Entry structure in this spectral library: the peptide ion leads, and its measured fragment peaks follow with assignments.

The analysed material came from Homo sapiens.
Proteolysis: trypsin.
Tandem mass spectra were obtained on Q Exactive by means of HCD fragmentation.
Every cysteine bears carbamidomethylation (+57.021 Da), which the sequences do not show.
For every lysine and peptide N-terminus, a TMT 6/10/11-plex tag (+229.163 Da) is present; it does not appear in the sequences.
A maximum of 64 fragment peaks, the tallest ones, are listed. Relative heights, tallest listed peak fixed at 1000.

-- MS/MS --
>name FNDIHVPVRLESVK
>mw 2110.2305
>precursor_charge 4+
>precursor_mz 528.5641
Mass,height,label
120.081,44,imm. F
136.076,41,
159.092,12,
164.118,13,
166.061,31,
169.133,56,int(VP-CO)
175.119,39,
197.128,46,int(VP)
209.140,130,int(HV-CO)
223.155,29,int(IH-CO)
230.170,173,intact tag
234.124,33,
237.134,75,int(HV)
248.180,81,
251.150,85,int(IH)
310.151,15,
336.203,55,
349.243,26,a1
350.219,27,int(IHV)
353.230,44,int(PVR)
365.238,28,
376.276,156,y1
377.238,59,b1
428.729,64,b5 2+
430.286,11,
456.339,25,
463.310,13,
475.344,36,y2
477.323,15,
480.805,41,y6 2+
491.279,81,b2
493.290,51,
534.324,39,
542.313,12,
560.825,32,
562.376,84,y3
569.858,15,y8-H2O 2+
570.353,37,y8-NH3 2+
574.823,38,
578.364,36,
578.866,936,y8 2+
584.398,32,
589.332,12,
595.353,12,int(PVRLE)
605.306,33,
606.308,1000,b3
606.366,11,
628.400,263,y9 2+
691.416,56,y4
696.930,54,y10 2+
697.431,61,y10 2+ iso1
702.415,12,
719.392,435,b4
799.465,28,
804.504,65,y5
927.563,12,
943.574,15,y6-NH3
998.598,27,
999.600,63,
1002.607,91,
1101.674,29,
1156.728,11,y8
1237.736,13,
1560.247,12,
Estimated probability: 0.99

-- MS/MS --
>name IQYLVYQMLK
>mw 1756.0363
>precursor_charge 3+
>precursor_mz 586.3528
Mass,height,label
120.081,105,
124.336,14,
136.076,873,imm. Y
147.044,12,
147.878,14,
175.119,22,
181.097,153,
184.418,17,
193.320,15,
197.424,14,
205.001,15,
214.101,23,
227.169,18,
229.155,89,
230.170,319,intact tag
232.111,21,
235.144,40,
258.076,22,
274.498,19,
275.102,35,
279.389,20,
282.362,21,
292.129,239,int(QY)
315.260,40,a1
317.692,20,
323.766,21,
343.254,135,b1
356.166,22,
365.727,82,
376.275,634,y1
388.400,23,
416.262,28,
437.101,22,
461.238,51,
471.312,579,b2
486.215,23,
488.092,23,
488.356,30,
489.360,684,y2
498.563,23,
542.534,21,
558.344,48,
606.379,156,a3
620.400,476,y3
629.381,34,
633.374,40,
634.376,1000,b3
649.455,26,
670.864,24,
719.466,107,a4
730.426,33,
731.428,157,y4-NH3
746.463,39,
747.461,863,b4
846.528,658,b5
876.498,24,
911.525,109,y5
1009.593,29,b6
1182.552,29,
Estimated probability: 0.99

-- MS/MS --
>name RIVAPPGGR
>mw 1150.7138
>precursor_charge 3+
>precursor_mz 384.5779
Mass,height,label
158.093,170,y1-NH3
172.108,52,
172.628,56,
175.119,407,y1
185.165,116,
193.611,63,y4 2+
193.640,507,b1 2+
206.660,200,
212.103,33,int(PGG)
215.114,72,y2-NH3
227.671,65,
229.130,92,
230.114,57,
230.170,151,intact tag
236.184,236,
242.137,172,y5 2+
247.197,62,
248.181,126,
249.689,143,
250.181,136,b2 2+
272.136,76,y3-NH3
277.205,54,
285.718,342,
289.162,129,y3
299.224,84,
299.715,125,b3 2+
321.237,459,
326.183,168,
327.167,115,
335.234,309,b4 2+
342.183,151,
344.250,116,
363.886,32,
368.204,65,y4-H2O
369.189,194,y4-NH3
369.245,245,
386.215,1000,y4
386.270,139,b1
423.236,32,
432.287,67,b6 2+
454.334,126,
460.798,120,b7 2+
465.258,53,
466.240,98,y5-NH3
482.329,445,b2-NH3
483.268,536,y5
489.810,59,
497.802,63,
498.307,78,
498.805,101,
499.357,74,b2
546.299,250,
553.405,57,
554.305,151,y6
570.431,79,a3
581.398,361,b3-NH3
598.426,81,b3
641.468,107,a4
652.435,234,b4-NH3
653.373,92,y7
669.461,129,b4
683.357,55,
766.460,68,y8
825.434,50,
Estimated probability: 0.99